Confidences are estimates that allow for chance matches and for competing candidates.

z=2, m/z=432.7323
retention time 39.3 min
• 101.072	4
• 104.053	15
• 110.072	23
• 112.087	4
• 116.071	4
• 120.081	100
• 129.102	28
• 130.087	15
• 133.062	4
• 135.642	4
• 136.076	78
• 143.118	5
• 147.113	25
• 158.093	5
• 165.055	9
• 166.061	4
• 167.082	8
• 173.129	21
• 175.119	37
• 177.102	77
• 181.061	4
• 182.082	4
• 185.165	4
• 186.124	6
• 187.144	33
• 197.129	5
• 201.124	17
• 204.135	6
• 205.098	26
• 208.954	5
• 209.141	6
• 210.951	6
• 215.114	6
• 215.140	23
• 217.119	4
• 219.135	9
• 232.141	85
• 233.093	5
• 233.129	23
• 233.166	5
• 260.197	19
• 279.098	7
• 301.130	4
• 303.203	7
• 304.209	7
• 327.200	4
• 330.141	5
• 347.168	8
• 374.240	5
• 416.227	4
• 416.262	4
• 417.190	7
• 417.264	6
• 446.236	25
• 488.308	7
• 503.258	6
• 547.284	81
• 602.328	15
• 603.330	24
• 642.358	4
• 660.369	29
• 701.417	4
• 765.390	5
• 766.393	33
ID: GFITVDGR
Confidence: 99%
Modifications: none
Theoretical neutral mass: 863.4501 Da
Explained intensity: 55%
Source protein: Laminin subunit alpha-1 (LAMA1, P25391)
Location: 2809-2816
Species: Homo sapiens
Precursor neutral mass: 863.450 Da
Order not fixed by the main ion series: G1-F2
Explained peaks: 175.119 is y1; 232.141 is y2; 347.168 is y3; 446.236 is y4; 547.284 is y5; 660.369 is y6; 205.098 is b2; 158.093 is y1-NH3; 215.114 is y2-NH3; 330.141 is y3-NH3; 642.358 is y6-H2O; 177.102 is a2; 173.129 is internal TV-CO; 187.144 is internal IT-CO; 197.129 is internal IT-H2O; 201.124 is internal TV; 215.140 is internal IT; 112.087 is Imm-R-NH3; 120.081 is Imm-F

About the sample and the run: Sample source (organism): Homo sapiens. Label-free quantitative proteomics of microvessels isolated from human brain samples to measure drug-metabolizing enzymes, transporters and other proteins for use in physiologically based pharmacokinetic models. The samples are individual donor brains. The sample: material: brain microvessels; extract: tryptic peptides (FASP). The protein sample was treated with trypsin for digestion. Mass spectrometer Q Exactive HF, fragmentation HCD.